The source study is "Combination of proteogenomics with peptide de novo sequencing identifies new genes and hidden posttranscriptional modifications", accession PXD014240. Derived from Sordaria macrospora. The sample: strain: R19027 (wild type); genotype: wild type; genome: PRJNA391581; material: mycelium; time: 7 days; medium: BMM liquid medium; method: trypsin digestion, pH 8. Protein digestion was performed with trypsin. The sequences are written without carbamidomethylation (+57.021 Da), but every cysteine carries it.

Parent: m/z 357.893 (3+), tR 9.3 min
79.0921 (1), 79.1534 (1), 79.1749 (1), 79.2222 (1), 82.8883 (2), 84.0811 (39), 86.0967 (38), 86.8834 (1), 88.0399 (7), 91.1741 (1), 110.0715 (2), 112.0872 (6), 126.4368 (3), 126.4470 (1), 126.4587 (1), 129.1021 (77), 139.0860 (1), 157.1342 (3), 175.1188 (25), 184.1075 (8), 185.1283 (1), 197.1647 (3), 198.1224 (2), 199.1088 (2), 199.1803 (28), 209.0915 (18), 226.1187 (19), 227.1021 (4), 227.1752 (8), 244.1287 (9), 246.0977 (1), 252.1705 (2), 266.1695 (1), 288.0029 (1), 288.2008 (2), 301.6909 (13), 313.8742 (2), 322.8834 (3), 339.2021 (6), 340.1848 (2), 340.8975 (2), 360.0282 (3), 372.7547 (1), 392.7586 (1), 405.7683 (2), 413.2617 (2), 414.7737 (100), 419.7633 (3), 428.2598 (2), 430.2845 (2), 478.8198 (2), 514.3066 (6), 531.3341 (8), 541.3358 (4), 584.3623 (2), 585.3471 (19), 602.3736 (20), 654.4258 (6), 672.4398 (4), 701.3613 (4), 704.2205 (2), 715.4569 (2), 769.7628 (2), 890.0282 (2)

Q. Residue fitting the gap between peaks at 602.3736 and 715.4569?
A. Delta = 113.0833; match: leucine or isoleucine (L/I) (residue mass 113.0841).

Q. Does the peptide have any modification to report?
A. None.

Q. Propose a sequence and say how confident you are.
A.
#1 DKLIATVRR (prob. 0.99)

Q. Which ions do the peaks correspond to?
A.
414.77	y7++
84.08	Imm-K-NH3
86.10	Imm-L/I
199.18	int LI-CO
175.12	y1
602.37	y5
226.12	b2-H2O
585.35	y5-NH3
301.69	y5++
244.13	b2
227.18	int LI
531.33	y4
88.04	a1
339.20	b3-H2O
514.31	y4-NH3
112.09	Imm-R-NH3
541.34	b5
227.10	b2-NH3
157.13	int IA-CO
715.46	y6
430.28	y3
584.36	y5-H2O
428.26	int ATVR
478.82	y8++
413.26	y3-NH3
405.77	y7-H2O++
340.18	b3-NH3
185.13	int IA
266.17	y4++

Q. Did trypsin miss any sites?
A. Missed sites: 2, after K2 and R8.